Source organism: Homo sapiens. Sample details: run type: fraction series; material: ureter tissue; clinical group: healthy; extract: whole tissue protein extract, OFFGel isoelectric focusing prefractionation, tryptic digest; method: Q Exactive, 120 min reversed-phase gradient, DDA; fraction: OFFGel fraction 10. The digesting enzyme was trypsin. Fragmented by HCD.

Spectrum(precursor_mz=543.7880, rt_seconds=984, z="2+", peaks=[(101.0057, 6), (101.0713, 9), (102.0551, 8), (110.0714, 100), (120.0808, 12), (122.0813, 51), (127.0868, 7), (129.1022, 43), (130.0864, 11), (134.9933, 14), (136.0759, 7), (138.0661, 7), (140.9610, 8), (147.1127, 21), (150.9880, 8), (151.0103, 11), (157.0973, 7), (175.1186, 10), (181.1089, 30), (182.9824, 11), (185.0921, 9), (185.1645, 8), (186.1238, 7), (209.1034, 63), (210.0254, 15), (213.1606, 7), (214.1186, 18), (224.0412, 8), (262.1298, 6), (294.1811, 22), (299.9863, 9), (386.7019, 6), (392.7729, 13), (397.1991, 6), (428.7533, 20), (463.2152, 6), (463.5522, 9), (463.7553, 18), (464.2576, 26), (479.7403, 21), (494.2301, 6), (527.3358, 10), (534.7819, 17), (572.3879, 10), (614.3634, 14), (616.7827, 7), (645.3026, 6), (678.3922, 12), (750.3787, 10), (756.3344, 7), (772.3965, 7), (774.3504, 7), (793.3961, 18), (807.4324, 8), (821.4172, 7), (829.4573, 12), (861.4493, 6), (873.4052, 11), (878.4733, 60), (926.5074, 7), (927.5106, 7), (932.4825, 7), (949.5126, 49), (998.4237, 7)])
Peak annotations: 102.0551 -> Imm-E | 110.0714 -> Imm-H | 120.0808 -> Imm-F | 129.1022 -> y1-H2O | 130.0864 -> y1-NH3 | 147.1127 -> y1 | 181.1089 -> a2 | 209.1034 -> b2 | 262.1298 -> b3-H2O | 294.1811 -> y2 | 397.1991 -> b7^2 | 534.7819 -> prec-H2O^2 | 678.3922 -> y5 | 793.3961 -> b7 | 807.4324 -> y6 | 861.4493 -> y7-NH3 | 878.4733 -> y7 | 932.4825 -> y8-NH3 | 949.5126 -> y8
Sequence: HAAELRDFK
Conf.: 0.99
Elemental formula: C48H75N15O14; Intensity explained: 51%; Backbone bonds with an ion: 6 of 8; Species: Homo sapiens